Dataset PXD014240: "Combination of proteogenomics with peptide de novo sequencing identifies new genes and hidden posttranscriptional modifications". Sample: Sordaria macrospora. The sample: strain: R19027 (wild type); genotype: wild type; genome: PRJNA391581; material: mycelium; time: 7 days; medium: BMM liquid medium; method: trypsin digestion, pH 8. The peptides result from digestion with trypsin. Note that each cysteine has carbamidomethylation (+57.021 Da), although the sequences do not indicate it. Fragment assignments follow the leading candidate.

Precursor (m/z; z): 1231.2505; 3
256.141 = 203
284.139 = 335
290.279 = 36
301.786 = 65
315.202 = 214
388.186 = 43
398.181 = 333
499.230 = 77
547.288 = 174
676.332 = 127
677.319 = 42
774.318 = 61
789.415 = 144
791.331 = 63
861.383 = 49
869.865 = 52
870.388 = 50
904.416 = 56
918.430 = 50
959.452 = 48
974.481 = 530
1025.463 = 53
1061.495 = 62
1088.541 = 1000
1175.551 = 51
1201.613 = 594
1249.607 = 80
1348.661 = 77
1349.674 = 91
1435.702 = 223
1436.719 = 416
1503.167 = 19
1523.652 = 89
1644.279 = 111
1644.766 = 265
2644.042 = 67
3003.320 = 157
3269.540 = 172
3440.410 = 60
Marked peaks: 256.14 is int PW-CO, 284.14 is int PW, 315.20 is y3, 388.19 is b3-H2O, 398.18 is int PWN, 499.23 is int PWNT, 547.29 is y5, 676.33 is y6, 789.42 is y7, 791.33 is int PWNTYE, 904.42 is b7, 974.48 is y9, 1088.54 is y10, 1201.61 is y11, 1435.70 is y13, 3269.54 is y28-NH3
First choice: EIYPWNTYEPDRFSEESLSFLNGQLETMAPK 0.90
Modifications: none
Precursor error: +2.9 ppm
Backbone bonds with an ion: 9 of 30
Organism: Sordaria macrospora